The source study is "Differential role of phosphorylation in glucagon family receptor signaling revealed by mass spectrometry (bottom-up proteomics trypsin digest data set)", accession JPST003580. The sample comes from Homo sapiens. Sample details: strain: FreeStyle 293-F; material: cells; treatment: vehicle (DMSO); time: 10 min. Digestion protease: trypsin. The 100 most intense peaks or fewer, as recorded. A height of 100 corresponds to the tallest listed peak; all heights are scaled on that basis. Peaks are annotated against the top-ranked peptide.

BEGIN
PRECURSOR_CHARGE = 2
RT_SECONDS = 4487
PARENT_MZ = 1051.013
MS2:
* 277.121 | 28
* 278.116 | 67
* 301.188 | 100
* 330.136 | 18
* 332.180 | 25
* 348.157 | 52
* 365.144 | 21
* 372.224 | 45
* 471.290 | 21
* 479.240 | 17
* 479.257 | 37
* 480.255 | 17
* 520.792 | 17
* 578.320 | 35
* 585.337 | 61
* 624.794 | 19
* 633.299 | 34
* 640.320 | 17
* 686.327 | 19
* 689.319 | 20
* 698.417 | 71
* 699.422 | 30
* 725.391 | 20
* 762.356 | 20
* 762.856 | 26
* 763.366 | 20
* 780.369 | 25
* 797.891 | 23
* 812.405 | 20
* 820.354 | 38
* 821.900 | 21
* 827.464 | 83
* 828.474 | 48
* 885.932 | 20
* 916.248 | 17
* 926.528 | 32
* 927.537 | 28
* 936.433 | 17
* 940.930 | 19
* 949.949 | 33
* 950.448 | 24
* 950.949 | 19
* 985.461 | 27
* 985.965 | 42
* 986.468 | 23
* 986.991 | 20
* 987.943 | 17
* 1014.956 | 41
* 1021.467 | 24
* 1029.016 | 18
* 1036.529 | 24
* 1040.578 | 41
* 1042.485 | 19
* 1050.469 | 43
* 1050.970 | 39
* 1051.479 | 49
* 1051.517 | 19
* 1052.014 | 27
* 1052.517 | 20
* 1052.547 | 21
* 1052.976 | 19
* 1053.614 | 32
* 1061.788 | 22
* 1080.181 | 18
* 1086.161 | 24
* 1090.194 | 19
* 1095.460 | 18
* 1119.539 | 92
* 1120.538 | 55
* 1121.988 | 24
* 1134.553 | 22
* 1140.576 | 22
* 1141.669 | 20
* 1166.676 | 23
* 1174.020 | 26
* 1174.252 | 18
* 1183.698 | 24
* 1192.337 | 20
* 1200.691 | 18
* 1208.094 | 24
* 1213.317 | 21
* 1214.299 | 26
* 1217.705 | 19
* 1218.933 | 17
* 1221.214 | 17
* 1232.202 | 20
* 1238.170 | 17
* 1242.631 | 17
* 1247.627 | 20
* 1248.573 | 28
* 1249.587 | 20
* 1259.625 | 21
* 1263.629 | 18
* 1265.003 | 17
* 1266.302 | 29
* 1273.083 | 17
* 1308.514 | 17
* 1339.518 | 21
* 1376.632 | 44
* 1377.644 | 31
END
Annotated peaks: b2+ at 277.121 | y3+ at 332.180 | int(FEA) at 348.157 | y4+ at 479.257 | y5+ at 578.320 | b10++ at 624.794 | y6+ at 725.391 | b12++ at 762.356 | b12++ isotope at 762.856 | b6+ at 820.354 | b15-H2O++ at 940.930 | b15++ at 949.949 | b15++ isotope at 950.448 | b15++ 2nd isotope at 950.949 | b16++ at 985.461 | b16++ isotope at 985.965 | b16++ 2nd isotope at 986.468 | prec-NH3++ at 1042.485 | b9+ at 1119.539 | b9+ isotope at 1120.538 | b10+ at 1248.573 | b11+ at 1376.632 | b11+ isotope at 1377.644
Putative peptide: EFREEESLVEQFVFEAL (prob. 0.95)
PTMs: none
Bond coverage: 10 of 16
Protein match: DNA-dependent protein kinase catalytic subunit (PRKDC, P78527)
Location: 1088-1104
Organism: Homo sapiens
Specificity: one end was not made by the enzyme
Stretches of unproven order: E1-F2, R3-E6, S7-V9